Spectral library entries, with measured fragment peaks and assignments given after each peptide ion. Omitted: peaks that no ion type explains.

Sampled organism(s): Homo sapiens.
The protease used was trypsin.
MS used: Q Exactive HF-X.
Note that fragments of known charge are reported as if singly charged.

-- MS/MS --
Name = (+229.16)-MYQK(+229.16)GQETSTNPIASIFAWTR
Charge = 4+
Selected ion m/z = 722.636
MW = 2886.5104
Product m/z  INTENSITY    Annotation
951.507      100          y(8)
1323.717     82           b(7)
680.354      63           y(5)
1009.592     58           b(4)
1424.764     56           b(8)
1194.673     55           b(6)
120.081      49           imm. F
175.119      47           y(1)
1594.835     46           b(10)-H2O
230.171      42           intact tag
880.470      41           y(7)
1511.796     35           b(9)
1709.873     33           b(11)-NH3
1612.845     29           b(10)
1493.786     27           b(9)-H2O
1066.614     21           b(5)
159.092      18           imm. W
533.284      17           y(4)
361.212      14           b(1)
1161.648     14           y(10)
1295.721     13           a(7)
462.247      13           y(3)
1166.678     13           a(6)
259.140      12           y(2)-NH3
136.076      10           imm. Y
1396.771     9            a(8)
445.221      9            y(3)-NH3
1064.593     9            y(9)
Posterior probability: 99%